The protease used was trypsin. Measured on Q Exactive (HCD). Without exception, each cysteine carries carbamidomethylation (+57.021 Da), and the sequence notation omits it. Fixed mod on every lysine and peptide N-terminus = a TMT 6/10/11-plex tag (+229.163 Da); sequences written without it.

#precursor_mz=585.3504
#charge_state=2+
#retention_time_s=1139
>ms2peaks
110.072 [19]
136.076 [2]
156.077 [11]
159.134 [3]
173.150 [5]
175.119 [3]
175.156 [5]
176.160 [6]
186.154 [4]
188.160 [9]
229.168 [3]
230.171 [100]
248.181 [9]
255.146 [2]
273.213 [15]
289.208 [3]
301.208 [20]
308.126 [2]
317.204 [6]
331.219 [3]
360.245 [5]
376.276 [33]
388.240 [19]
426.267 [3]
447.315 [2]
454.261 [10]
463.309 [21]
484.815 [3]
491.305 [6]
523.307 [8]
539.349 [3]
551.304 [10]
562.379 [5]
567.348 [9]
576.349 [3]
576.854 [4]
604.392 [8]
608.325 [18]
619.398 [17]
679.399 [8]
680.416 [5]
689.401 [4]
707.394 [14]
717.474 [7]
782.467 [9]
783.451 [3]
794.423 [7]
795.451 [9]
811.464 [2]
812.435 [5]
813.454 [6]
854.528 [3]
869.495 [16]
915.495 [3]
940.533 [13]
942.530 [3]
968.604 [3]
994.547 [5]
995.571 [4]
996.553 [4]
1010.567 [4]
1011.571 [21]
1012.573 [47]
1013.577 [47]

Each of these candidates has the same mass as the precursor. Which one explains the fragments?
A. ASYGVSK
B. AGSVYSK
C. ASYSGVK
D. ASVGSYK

Answer: A
Series b and y, matched ions: 12 for A, 6 for B, 8 for C and 7 for D.

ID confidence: almost certain
Fragment matches: 136.076 is Imm-Y, 230.171 is cleaved tag, 273.213 is a1, 301.208 is b1, 308.126 is int(SYG), 360.245 is a2, 376.276 is y1, 388.240 is b2, 463.309 is y2, 523.307 is a3, 551.304 is b3, 562.379 is y3, 576.349 is precursor-H2O++, 576.854 is precursor-H2O++ isotope, 608.325 is b4, 619.398 is y4, 679.399 is a5, 707.394 is b5, 782.467 is y5, 794.423 is b6, 869.495 is y6